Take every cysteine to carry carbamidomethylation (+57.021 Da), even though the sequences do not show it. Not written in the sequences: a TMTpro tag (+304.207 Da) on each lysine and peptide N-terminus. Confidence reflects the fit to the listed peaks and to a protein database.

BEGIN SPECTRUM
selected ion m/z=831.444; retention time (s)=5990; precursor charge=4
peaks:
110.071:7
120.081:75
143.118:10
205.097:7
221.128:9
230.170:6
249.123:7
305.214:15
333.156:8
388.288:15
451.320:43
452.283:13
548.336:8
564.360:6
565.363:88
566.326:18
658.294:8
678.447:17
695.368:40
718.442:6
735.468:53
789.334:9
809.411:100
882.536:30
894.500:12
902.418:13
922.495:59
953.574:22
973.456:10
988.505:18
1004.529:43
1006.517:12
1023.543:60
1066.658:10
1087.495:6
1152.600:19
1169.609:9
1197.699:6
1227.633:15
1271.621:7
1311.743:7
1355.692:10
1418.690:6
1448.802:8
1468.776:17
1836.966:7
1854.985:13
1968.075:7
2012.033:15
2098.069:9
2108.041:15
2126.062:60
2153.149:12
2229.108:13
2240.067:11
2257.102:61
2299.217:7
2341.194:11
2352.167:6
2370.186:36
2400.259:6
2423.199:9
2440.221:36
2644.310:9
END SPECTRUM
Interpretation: FNENITFGQLGTFTHNMLAFGLNK 0.99
Modifications: only the fixed ones
Elemental formula: C140[13C]14H234N34[15N]4O41S
Calculated mass: 3321.7465 Da
From protein: SBF1/SBF2 domain-containing protein (6430548M08Rikl, A6IZL7)
Protein positions: 350-373
Taxon: Rattus norvegicus
Order not shown by the fragments: G11-T14
Labelled peaks:
| m/z | ion |
|---|---|
| 809.41 | b4 |
| 565.36 | y2 |
| 120.08 | imm F |
| 2257.10 | b17 |
| 2126.06 | b16 |
| 1023.54 | b6 |
| 922.50 | b5 |
| 735.47 | y4 |
| 451.32 | y1 |
| 695.37 | b3 |
| 2370.19 | b18 |
| 882.54 | y5 |
| 953.57 | y6 |
| 1152.60 | b7-18 |
| 566.33 | b2 |
| 1468.78 | b10 |
| 678.45 | y3 |
| 305.21 | cleaved tag |
| 1227.63 | b8 |
| 2012.03 | b15 |
| 2108.04 | b16-18 |
| 452.28 | b1 |
| 2229.11 | a17 |
| 1854.99 | y14 |
| 1006.52 | b15^2 |
| 2153.15 | y17 |
| 894.50 | a5 |
| 2240.07 | b17-17 |
| 1066.66 | y7 |
| 1355.69 | b9 |
| 221.13 | int. TF-28 |
| 2098.07 | a16 |
| 2423.20 | b19-18 |
| 548.34 | y2-17 |
| 1448.80 | y10 |
| 333.16 | int. FGQ |
| 110.07 | imm H |
| 249.12 | int. TF |
| 1311.74 | y9 |
| 205.10 | int. FG |
| 1968.08 | y15 |
| 1836.97 | y14-18 |
| 2352.17 | b18-18 |
| 718.44 | y4-17 |
| 1197.70 | y8 |

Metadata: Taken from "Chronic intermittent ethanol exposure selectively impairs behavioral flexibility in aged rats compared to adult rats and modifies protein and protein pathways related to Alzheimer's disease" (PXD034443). This sample is of Rattus norvegicus origin. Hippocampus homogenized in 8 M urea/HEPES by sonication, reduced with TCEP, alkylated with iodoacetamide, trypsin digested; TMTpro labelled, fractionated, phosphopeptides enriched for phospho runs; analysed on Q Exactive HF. Conditions of this sample: material: hippocampus; time: young adult (8 weeks old at start); tmt mix: ethanol gavage and water gavage rats; fraction: 23. Digestion: trypsin. Run on Q Exactive HF.